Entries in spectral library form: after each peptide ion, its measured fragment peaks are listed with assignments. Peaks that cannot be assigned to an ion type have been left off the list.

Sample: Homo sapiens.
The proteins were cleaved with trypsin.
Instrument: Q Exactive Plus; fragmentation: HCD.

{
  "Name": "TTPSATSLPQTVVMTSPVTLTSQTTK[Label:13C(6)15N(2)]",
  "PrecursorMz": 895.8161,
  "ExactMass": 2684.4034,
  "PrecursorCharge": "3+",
  "Mz": [185.093,197.129,201.123,203.102,226.119,238.119,256.129,298.177,309.157,327.167,357.177,525.307,542.310,557.294,572.316,656.348,673.364,741.378,759.395,786.447,887.493,984.512,986.561,1065.595,1083.616,1170.646,1184.616,1271.695,1402.741,1501.807],
  "rel_int": [11,11,7,21,22,13,7,7,21,16,14,13,20,22,15,9,23,17,13,15,34,6,9,7,100,33,7,33,26,18],
  "ion": ["b2-H2O","internal PV","internal SL","b2","internal PQ","internal PSA-H2O","internal PSA","internal SLP","internal PQT-H2O","internal PQT","internal TPSA","internal PQTVV","y10++","internal PSATSL","y5","internal PQTVVM","y6","b8-H2O","b8","y7","y8","b10","y9","y10-H2O","y10","y11","b12","y12","y13","y14"]
}
Confidence: probable, 90%